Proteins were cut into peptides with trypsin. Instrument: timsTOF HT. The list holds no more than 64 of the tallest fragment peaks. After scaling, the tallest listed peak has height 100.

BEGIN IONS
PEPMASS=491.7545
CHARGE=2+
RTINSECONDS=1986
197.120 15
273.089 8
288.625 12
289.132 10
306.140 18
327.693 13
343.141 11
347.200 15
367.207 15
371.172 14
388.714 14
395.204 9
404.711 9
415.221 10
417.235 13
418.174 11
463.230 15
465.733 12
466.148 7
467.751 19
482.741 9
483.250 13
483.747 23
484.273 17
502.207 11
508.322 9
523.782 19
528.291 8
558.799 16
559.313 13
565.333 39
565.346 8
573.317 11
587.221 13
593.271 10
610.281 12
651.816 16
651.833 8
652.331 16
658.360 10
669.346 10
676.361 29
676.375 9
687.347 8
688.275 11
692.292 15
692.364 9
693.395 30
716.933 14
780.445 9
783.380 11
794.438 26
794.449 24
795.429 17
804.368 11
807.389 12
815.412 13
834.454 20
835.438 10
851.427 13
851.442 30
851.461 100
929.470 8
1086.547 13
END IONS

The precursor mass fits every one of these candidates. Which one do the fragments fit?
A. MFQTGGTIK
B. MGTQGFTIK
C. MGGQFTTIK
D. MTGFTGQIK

B.

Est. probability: 0.99
Ions assigned:
ion	m/z
y8	851.46
y5	565.33
y6	693.40
y6-NH3	676.36
y7	794.44
y6²⁺	347.20
y7-H2O²⁺	388.71
b4	418.17